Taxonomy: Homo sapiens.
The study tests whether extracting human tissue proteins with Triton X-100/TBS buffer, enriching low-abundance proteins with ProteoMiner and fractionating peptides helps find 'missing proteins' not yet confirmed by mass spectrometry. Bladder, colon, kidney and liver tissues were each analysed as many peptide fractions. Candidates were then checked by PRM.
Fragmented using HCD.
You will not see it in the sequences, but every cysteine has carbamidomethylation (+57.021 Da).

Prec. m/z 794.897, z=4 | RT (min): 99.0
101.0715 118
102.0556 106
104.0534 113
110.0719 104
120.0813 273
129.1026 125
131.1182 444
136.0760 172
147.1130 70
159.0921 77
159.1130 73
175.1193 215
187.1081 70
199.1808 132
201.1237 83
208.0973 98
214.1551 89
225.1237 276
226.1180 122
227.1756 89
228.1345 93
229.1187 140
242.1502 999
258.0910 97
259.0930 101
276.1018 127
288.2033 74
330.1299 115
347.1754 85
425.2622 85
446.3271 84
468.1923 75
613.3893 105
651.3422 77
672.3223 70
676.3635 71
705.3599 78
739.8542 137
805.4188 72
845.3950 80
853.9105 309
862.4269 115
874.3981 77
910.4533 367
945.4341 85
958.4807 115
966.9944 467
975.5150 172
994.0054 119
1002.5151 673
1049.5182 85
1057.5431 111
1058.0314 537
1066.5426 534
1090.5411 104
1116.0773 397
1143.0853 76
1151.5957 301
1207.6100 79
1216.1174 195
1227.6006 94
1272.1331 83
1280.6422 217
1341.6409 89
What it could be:
#1 IQMGSVEEAVQALIDLHNHDLGENHHLR via the M+1 peak (confidence 0.90)
Backbone bonds with an ion: 20 of 27
Observed mass: 3175.559 Da (M+1 peak)
Marked peaks: {"101.07": "Imm-Q", "102.06": "Imm-E", "104.05": "Imm-M", "110.07": "Imm-H", "159.11": "int(SV-CO)", "175.12": "y1", "187.11": "int(SV)", "199.18": "int(LI-CO)", "201.12": "int(VE-CO)", "214.16": "a2", "225.12": "b2-NH3", "227.18": "int(LI)", "228.13": "int(VQ)", "229.12": "int(VE)", "242.15": "b2", "258.09": "int(MGS-H2O)", "259.09": "int(EE)", "276.10": "int(MGS)", "288.20": "y2", "330.13": "int(EEA)", "425.26": "y3", "676.36": "y5", "739.85": "y12++", "845.40": "y7-NH3", "853.91": "y14++", "862.43": "y7", "874.40": "b8", "910.45": "y15++", "945.43": "b9", "958.48": "y8-NH3", "966.99": "y16++", "975.52": "y8", "994.01": "y17-NH3++", "1002.52": "y17++", "1057.54": "y18-H2O++", "1058.03": "y18-NH3++", "1066.54": "y18++", "1090.54": "y9", "1116.08": "y19++", "1143.09": "y20-NH3++", "1151.60": "y20++", "1207.61": "y21-NH3++", "1216.12": "y21++", "1227.60": "y10", "1272.13": "y22-NH3++", "1280.64": "y22++", "1341.64": "y11"}